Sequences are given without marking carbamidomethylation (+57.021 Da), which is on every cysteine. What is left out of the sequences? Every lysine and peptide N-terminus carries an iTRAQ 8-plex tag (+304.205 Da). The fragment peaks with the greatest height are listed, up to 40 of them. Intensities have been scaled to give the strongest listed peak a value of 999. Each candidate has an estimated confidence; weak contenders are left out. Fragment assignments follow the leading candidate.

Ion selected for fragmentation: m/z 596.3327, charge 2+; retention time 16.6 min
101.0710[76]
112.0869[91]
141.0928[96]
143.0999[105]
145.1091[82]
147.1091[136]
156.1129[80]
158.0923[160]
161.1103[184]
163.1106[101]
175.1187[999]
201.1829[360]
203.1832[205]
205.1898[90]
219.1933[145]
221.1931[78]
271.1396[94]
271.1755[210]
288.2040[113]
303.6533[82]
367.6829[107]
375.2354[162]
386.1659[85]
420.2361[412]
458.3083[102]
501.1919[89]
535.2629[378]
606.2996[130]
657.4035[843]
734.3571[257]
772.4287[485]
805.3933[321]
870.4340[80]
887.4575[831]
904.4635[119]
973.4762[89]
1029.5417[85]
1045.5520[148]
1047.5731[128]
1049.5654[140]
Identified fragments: y1 +R at 175.1187, y2 +I at 288.2040, y4 +AV at 458.3083, y6 +AQ at 657.4035, y7 +D at 772.4287, b1 +D at 420.2361, b2 +D at 535.2629, b3 +A at 606.2996, b4 +Q at 734.3571, b5 +A at 805.3933, b6 +V at 904.4635, y1-NH3 at 158.0923, y2-NH3 at 271.1755, internal AQA at 271.1396, internal DAQA at 386.1659, imm. Q at 101.0710, imm. R-NH3 at 112.0869
Peptide: DDAQAVIR
Reliability: high, 99%
Formula: C43[13C]7H86N15[15N]O17; Explained intensity: 57%; Backbone bonds with an ion: 7 of 7; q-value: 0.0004; Measured neutral mass: 1190.651 Da; Order taken from the database: none

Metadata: Species sampled: Microcystis aeruginosa. Digestion: trypsin. Precursors were fragmented using HCD; instrument: Q Exactive HF.